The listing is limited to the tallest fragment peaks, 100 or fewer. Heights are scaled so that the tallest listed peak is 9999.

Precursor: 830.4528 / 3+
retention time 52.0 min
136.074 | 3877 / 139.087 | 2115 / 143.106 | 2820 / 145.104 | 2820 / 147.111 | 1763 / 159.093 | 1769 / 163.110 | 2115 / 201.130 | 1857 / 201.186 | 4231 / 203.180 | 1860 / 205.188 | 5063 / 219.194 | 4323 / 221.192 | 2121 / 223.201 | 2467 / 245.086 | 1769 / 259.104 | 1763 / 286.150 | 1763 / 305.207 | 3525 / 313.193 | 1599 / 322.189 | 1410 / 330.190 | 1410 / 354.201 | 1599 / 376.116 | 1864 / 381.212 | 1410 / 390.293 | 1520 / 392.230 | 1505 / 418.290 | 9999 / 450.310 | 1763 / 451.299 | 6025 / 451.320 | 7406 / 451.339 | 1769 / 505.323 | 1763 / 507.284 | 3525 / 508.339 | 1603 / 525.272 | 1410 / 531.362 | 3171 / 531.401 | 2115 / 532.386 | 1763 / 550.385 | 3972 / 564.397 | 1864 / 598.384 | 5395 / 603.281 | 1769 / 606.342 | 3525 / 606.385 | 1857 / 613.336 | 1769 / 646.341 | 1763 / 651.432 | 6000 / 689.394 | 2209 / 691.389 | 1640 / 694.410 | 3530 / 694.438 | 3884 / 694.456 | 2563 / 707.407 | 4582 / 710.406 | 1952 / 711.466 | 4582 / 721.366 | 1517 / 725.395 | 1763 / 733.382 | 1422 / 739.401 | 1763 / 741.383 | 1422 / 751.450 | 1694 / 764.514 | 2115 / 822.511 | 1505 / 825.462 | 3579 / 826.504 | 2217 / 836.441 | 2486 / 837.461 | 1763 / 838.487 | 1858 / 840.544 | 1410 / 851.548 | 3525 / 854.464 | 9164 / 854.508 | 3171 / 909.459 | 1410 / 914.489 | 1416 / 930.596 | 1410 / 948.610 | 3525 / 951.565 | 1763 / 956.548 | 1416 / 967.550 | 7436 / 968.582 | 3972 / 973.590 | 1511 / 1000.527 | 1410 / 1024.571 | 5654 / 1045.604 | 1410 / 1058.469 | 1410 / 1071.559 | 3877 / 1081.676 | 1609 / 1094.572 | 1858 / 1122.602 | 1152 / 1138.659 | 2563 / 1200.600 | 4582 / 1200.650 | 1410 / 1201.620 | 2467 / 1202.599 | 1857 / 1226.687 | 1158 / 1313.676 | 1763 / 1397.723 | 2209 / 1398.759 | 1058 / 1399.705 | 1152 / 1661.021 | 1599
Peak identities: 418.290 -> b1, 451.320 -> y1, 651.432 -> y3, 1200.600 -> b7, 550.385 -> y2, 694.438 -> b3, 136.074 -> immonium Y, 1071.559 -> b6, 851.548 -> y5, 948.610 -> y6, 764.514 -> y4, 376.116 -> MDE internal, 1313.676 -> b8, 930.596 -> y6-H2O, 1045.604 -> y7-NH3
Potential peptides:
- (+304.21)-ILYMMDEINNPSLTVK(+304.21) (prob. 99%)
Calculated mass: 2488.3531 Da
Mass error: -6.6 ppm
Share of listed intensity explained: 23%
Bond coverage: 11 of 15
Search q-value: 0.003
Order not fixed by the main ion series: L2-Y3, M4-D6

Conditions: Organism(s): Felis catus. Sample details: time: 7 days post-infection. Proteins were cut into peptides with trypsin. MS used: TripleTOF 5600.